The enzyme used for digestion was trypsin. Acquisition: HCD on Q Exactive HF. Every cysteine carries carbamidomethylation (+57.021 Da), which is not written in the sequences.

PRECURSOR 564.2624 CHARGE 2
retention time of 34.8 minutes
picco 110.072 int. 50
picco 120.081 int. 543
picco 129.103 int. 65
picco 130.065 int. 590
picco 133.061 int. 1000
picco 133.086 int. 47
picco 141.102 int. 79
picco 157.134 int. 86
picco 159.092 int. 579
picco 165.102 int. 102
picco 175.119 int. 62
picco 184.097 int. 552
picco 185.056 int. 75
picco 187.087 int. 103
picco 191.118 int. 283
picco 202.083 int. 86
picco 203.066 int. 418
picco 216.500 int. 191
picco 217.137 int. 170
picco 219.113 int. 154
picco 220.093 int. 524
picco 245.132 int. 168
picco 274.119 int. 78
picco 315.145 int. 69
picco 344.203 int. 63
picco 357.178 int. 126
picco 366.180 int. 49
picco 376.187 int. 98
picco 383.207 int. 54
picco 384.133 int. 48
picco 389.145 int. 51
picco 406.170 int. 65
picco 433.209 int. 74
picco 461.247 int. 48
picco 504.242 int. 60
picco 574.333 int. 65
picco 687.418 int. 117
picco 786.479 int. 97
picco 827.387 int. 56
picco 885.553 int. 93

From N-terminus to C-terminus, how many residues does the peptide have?
The peptide has 9 residues.

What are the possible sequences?
AFFK[+100.0160]GAWSN
Reliability: 90%

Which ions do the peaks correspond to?
immonium F 120.081, y1 133.061, immonium W 159.092, a2 191.118, y2-H2O 202.083, y2-NH3 203.066, b2 219.113, y2 220.093, int(WS) 274.119, int(GAW) 315.145, int(K[+100.0160]GA) 357.178, b3 366.180, int(FK[+100.0160]) 376.187, y3-NH3 389.145, y3 406.170, int(FK[+100.0160]G) 433.209, int(FK[+100.0160]GA) 504.242

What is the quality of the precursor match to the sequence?
Calculated m/z 564.2615 implies an error of +1.7 ppm.

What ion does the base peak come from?
m/z 133.061 is due to y1, that is, the last residue (N), charge 1+.